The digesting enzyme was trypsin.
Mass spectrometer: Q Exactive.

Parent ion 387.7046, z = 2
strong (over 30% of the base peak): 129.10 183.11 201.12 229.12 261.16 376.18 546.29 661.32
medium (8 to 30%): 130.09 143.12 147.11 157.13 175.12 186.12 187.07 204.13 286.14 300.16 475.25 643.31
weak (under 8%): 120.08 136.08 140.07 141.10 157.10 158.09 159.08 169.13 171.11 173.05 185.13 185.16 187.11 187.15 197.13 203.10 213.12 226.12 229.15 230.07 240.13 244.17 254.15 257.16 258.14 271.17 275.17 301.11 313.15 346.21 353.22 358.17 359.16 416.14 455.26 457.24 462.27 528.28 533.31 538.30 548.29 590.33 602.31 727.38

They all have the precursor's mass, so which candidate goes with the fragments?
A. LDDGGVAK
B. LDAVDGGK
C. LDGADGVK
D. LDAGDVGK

It's B: LDAVDGGK. Matching b and y ions: 4 for A, 9 for B, 5 for C and 7 for D.

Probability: 0.99
Assigned peaks: 129.10 -> y1-H2O | 130.09 -> y1-NH3 | 143.12 -> int(AV-CO) | 147.11 -> y1 | 159.08 -> int(DA-CO) | 171.11 -> int(AV) | 173.05 -> int(DG) | 186.12 -> y2-H2O | 187.07 -> int(DA) | 187.11 -> y2-NH3 | 201.12 -> a2 | 204.13 -> y2 | 229.12 -> b2 | 261.16 -> y3 | 286.14 -> int(DAV) | 300.16 -> b3 | 358.17 -> y4-H2O | 359.16 -> y4-NH3 | 376.18 -> y4 | 457.24 -> y5-H2O | 475.25 -> y5 | 528.28 -> y6-H2O | 546.29 -> y6 | 643.31 -> y7-H2O | 661.32 -> y7